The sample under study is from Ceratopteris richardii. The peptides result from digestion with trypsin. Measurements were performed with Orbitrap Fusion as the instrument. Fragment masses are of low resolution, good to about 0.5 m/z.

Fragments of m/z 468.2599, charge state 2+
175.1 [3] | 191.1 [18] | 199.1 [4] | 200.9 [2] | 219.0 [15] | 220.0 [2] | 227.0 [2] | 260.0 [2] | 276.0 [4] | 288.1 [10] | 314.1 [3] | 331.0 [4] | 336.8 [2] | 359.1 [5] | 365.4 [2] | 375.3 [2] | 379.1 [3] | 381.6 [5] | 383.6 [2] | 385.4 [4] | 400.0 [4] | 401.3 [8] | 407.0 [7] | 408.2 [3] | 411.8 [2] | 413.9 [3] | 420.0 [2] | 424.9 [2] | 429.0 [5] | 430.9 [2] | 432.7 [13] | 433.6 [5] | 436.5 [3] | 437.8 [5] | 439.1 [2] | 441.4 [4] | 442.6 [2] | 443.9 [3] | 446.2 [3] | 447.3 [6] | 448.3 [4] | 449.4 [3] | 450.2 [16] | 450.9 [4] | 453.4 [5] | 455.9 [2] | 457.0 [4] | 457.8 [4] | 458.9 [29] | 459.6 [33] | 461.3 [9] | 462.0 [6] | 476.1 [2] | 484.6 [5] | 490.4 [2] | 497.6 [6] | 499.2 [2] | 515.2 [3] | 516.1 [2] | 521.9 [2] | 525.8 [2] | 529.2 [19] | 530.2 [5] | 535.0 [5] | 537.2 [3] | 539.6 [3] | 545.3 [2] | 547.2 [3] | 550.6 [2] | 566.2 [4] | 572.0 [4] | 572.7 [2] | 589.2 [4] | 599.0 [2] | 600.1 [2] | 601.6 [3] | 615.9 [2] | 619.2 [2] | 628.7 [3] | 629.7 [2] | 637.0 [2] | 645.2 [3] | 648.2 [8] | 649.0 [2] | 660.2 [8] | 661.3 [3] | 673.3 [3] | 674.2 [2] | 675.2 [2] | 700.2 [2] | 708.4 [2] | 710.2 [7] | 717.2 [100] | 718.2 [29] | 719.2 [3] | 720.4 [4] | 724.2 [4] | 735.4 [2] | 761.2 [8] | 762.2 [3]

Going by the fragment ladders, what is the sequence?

The precursor has m/z 468.2599 and charge 2+, which gives a neutral mass of 934.505 Da.

Here is the y series, read from the C-terminus and starting from water plus a proton (19.018):
y2 288.1: +269.1 = a gap that could be L/I + R
y3 401.3: +113.2 = L/I
y4 529.2: +127.9 = K/Q
y5 660.2: +131.0 = M
y6 717.2: +57.0 = G
Step from the last y ion to MH+: 218.3 = a gap that could be A + F, or A + M(+15.99), or M + S

The b ions, taken from the N-terminus, build up from a proton (1.007):
b2 219.0: +218.0 = a gap that could be A + F, or A + M(+15.99), or M + S
b3 276.0: +57.0 = G
b4 407.0: +131.0 = M
b6 648.2: +241.2 = a gap that could be K/Q + L/I
b7 761.2: +113.0 = L/I
Last b ion to whole peptide (MH+, less water): 156.3 = R

Together the steps give [218.0 Da]GM(K/Q)LLR, with each open stretch written as its mass. L stands for leucine or isoleucine, which have the same mass.

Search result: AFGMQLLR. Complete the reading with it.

AF accounts for the 218.0 gap (calc. 218.106).
Whole peptide: calculated 934.506 Da, measured 934.505.

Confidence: very strong, 99%
Peak annotations: 288.1 y2, 401.3 y3, 529.2 y4, 660.2 y5, 717.2 y6, 432.7 y7 2+, 219.0 b2, 276.0 b3, 407.0 b4, 648.2 b6, 761.2 b7, 200.9 b2-H2O, 191.1 a2, 459.6 p-H2O 2+, 408.2 b4 isotope, 530.2 y4 isotope, 649.0 b6 isotope, 661.3 y5 isotope, 718.2 y6 isotope, 762.2 b7 isotope